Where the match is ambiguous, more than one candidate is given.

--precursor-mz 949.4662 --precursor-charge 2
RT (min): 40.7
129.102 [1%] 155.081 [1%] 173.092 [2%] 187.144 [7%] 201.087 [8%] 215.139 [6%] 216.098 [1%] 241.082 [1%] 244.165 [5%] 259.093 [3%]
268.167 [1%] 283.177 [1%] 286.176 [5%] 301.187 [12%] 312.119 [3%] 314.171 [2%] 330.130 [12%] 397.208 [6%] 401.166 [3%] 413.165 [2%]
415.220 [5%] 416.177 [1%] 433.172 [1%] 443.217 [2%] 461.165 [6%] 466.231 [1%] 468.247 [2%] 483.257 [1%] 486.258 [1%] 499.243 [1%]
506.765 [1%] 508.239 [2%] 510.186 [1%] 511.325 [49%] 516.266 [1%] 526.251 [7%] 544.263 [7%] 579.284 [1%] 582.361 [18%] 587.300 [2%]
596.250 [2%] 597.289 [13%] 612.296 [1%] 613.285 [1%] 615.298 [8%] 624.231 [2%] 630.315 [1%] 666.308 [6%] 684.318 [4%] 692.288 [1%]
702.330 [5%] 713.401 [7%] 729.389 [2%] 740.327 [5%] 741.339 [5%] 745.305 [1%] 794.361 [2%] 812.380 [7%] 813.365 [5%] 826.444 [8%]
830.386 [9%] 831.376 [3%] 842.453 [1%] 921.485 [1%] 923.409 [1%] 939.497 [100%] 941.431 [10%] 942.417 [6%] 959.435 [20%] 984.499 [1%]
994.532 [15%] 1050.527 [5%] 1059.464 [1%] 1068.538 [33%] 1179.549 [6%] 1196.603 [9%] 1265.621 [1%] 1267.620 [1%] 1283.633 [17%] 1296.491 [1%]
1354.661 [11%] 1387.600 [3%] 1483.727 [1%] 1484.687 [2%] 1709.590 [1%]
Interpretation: TLAEEASQEPEMAPLGPK (0.99)
Mods: none
Chemical formula: C81H132N20O30S
Precursor error: +2.1 ppm
Matched intensity: 82%
Protein match: Amyloid beta precursor protein binding family B member 1 (APBB1, O00213)
Precursor neutral mass: 1896.918 Da
Residues the ladder does not order: T1-L2, P14-L15, P17-K18
Assignments: y2 = 244.165, y3 = 301.187, y5 = 511.325, y6 = 582.361, y7 = 713.401, y8 = 842.453, y9 = 939.497, y10 = 1068.538, y11 = 1196.603, y12 = 1283.633, y13 = 1354.661, b2 = 215.139, b3 = 286.176, b4 = 415.220, b5 = 544.263, b6 = 615.298, b7 = 702.330, b8 = 830.386, b9 = 959.435, b13 = 1387.600, y1-H2O = 129.102, y3-H2O = 283.177, y9-H2O = 921.485, y10-H2O = 1050.527, y12-H2O = 1265.621, b3-H2O = 268.167, b4-H2O = 397.208, b5-H2O = 526.251, b6-H2O = 597.289, b7-H2O = 684.318, b8-H2O = 812.380, b8-NH3 = 813.365, b9-H2O = 941.431, a2 = 187.144, a5 = 516.266, a6 = 587.300, GP internal = 155.081, AE-CO internal = 173.092, AE internal = 201.087, SQ internal = 216.098, EE-H2O internal = 241.082, EE internal = 259.093, AEE-H2O internal = 312.119, LAE internal = 314.171, AEE internal = 330.130, AEEA internal = 401.166, EASQ internal = 416.177, LAEE internal = 443.217

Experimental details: The material is from Homo sapiens. Note that fragmentation was by HCD.